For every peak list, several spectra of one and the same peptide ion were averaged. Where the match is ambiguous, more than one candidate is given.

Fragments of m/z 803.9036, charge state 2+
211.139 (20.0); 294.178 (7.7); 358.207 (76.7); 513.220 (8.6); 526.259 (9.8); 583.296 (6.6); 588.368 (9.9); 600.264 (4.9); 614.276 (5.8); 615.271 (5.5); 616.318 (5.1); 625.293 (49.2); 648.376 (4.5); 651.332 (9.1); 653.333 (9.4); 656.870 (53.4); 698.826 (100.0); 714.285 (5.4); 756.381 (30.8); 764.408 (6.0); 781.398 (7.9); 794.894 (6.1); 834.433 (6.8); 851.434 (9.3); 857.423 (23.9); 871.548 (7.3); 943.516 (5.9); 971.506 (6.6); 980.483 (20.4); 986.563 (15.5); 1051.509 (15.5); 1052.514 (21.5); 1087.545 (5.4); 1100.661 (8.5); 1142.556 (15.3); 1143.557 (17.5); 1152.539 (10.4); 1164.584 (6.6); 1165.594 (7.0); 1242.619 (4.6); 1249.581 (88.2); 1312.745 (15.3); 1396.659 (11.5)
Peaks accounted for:
  294.178 y2 +FK
  651.332 y5 +DEL
  764.408 y6 +I
  980.483 y8 +SE
  1152.539 y10 +GD
  1249.581 y11 +P
  625.293 y11^2+
  1396.659 y12 +F
  698.826 y12^2+
  211.139 b2 +PL
  358.207 b3 +F
  794.894 precursor-H2O^2+
Interpretation: PLFPGDSEIDELFK [99%]
Modified residues: none; Molecular formula: C75H111N15O24; Monoisotopic mass: 1605.7926 Da; Matched intensity: 53%; Cleavages seen: 7 of 13; Protein: Cell division control protein 2 homolog (CDC2, P23111); Protein positions: 202-215; Taxon: Zea mays; Residues whose order the peaks leave open: P1-L2, G5-D6, S7-E8, D10-L12, F13-K14

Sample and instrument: Source species: Zea mays. How were the ions fragmented? By CID.